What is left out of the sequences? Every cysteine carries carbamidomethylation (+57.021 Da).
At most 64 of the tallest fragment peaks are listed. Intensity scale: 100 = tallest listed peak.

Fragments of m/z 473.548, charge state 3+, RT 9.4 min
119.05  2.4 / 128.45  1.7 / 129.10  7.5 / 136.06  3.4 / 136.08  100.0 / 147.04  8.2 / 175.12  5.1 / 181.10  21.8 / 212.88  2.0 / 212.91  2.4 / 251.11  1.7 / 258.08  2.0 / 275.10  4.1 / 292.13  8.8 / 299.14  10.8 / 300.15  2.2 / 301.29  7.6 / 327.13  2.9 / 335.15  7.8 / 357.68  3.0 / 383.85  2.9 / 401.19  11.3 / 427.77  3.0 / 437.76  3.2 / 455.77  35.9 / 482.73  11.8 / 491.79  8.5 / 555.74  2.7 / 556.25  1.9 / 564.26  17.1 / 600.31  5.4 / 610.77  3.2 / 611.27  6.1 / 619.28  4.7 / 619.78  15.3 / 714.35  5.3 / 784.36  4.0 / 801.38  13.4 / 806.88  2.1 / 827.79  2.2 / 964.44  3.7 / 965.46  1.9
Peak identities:
ion	m/z
y1 +R	175.12
y2 +C	335.15
y4 +KH	600.31
y5 +N	714.35
y5^2+	357.68
y6 +S	801.38
y6^2+	401.19
y7 +Y	964.44
y7^2+	482.73
y8^2+ +Y	564.26
b2 +YQ	292.13
y6-NH3	784.36
y8-NH3^2+	555.74
y9-H2O^2+	619.28
y9-NH3^2+	619.78
b2-NH3	275.10
int(YS)	251.11
int(YY-CO)	299.14
int(YY)	327.13
immonium Y	136.08
Sequences that fit:
* YQYYSNKHCR | fairly confident, 90%
Mods: only the fixed ones; Formula: C62H87N19O18S; Monoisotopic mass: 1417.6197 Da; Taxon: Homo sapiens; Precursor neutral mass: 1417.622 Da

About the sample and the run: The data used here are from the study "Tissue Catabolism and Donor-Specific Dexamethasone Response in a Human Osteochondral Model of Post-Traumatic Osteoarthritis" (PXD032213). Sample: Homo sapiens. Sample details: material: articular cartilage; clinical group: normal (Collins grade 0-1); treatment: no treatment; time: 21 days culture; medium: low-glucose phenol red-free DMEM. The peptides result from digestion with trypsin. Fragment spectra were generated by HCD and measured on Q Exactive HF-X.